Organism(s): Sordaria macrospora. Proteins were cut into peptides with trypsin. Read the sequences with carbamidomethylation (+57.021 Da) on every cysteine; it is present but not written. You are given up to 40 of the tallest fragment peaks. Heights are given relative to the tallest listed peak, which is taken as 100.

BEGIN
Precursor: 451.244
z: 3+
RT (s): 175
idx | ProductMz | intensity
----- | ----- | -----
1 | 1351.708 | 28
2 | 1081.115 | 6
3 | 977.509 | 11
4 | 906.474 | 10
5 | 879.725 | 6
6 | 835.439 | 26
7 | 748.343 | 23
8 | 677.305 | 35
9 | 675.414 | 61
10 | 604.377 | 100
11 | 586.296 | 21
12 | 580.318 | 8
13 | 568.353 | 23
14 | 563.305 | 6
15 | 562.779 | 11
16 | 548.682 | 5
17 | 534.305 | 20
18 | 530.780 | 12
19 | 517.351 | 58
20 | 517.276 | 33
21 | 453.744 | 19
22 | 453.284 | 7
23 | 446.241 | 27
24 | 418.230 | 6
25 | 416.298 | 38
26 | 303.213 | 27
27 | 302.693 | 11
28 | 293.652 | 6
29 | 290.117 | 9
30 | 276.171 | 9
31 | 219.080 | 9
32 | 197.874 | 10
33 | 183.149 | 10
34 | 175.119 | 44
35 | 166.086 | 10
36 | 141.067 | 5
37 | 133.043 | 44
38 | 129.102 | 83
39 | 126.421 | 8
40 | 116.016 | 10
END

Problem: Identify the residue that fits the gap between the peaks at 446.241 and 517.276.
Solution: It works out to 71.035, which fits alanine (A) (residue mass 71.037).

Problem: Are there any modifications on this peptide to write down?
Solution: Yes, as follows: oxidation on M3.

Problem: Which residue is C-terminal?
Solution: It is arginine (R).

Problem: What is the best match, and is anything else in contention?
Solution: KVM(ox)AACASTLKR - high

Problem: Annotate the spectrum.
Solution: 175.119 = y(1), 303.213 = y(2), 416.298 = y(3), 517.351 = y(4), 604.377 = y(5), 302.693 = y(5)(2+), 675.414 = y(6), 835.439 = y(7), 418.230 = y(7)(2+), 906.474 = y(8), 453.744 = y(8)(2+), 977.509 = y(9), 562.779 = y(10)(2+), 446.241 = b(4), 517.276 = b(5), 677.305 = b(6), 748.343 = b(7), 530.780 = y(10)-64(2+), 1351.708 = parent, 219.080 = internal M(ox)A, 290.117 = internal M(ox)AA, 133.043 = imm. C(cam)